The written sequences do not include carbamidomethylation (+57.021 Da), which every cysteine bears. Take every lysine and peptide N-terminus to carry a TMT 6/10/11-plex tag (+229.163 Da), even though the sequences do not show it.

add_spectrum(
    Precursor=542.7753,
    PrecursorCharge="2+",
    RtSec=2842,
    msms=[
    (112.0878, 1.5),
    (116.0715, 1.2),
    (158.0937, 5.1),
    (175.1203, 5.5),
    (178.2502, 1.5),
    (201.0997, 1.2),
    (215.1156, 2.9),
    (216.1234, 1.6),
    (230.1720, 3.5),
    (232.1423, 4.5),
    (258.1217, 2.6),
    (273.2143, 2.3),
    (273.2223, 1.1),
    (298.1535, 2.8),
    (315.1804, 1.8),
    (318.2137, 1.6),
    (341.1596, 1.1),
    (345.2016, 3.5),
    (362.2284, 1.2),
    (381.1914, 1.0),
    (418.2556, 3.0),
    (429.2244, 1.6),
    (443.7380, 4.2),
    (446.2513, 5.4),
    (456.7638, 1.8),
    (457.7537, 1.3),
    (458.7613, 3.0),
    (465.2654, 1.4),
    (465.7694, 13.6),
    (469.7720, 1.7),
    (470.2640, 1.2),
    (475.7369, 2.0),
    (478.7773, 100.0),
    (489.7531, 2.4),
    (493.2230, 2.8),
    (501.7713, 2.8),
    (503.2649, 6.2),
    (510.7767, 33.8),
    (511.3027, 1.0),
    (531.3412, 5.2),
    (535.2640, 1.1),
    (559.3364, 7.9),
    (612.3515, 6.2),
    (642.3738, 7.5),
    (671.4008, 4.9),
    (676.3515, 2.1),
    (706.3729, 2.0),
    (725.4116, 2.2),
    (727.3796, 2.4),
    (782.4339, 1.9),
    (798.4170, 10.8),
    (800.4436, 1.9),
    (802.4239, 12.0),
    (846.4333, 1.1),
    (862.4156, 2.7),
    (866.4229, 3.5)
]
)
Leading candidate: DTLM(+15.99)M(+15.99)GR, very likely
Modifications: oxidation on M4 and oxidation on M5; Chemical formula: C40[13C]4H78N11[15N]O15S2; Calculated mass: 1083.5256 Da; Backbone bonds with an ion: 6 of 6; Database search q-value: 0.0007; Protein: Adenylosuccinate lyase (Dhaf_1473, B8FP00); Location: 133-139; Stretches of unproven order: none
Assigned peaks: 112.09 (imm. R-NH3), 158.09 (y1-NH3+), 175.12 (y1+), 215.12 (y2-NH3+), 230.17 (tag ion), 232.14 (y2+), 315.18 (y3-CH4SO+), 345.20 (b1+), 418.26 (a2+), 446.25 (b2+), 510.78 (precursor-CH4SO++), 531.34 (a3+), 559.34 (b3+), 642.37 (b4-CH4SO+), 676.35 (y6-CH4SO+), 706.37 (b4+), 846.43 (b6-CH4SO+)

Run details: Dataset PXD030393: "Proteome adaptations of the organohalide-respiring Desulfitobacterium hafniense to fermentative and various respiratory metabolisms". Source organism: Desulfitobacterium hafniense DCB-2. Sample details: strain: DCB-2; material: cells; extract: OFF-Gel peptide fraction; fraction: 07. Enzymatic digestion was performed using trypsin. MS instrument: Orbitrap Fusion Lumos | fragmentation: HCD.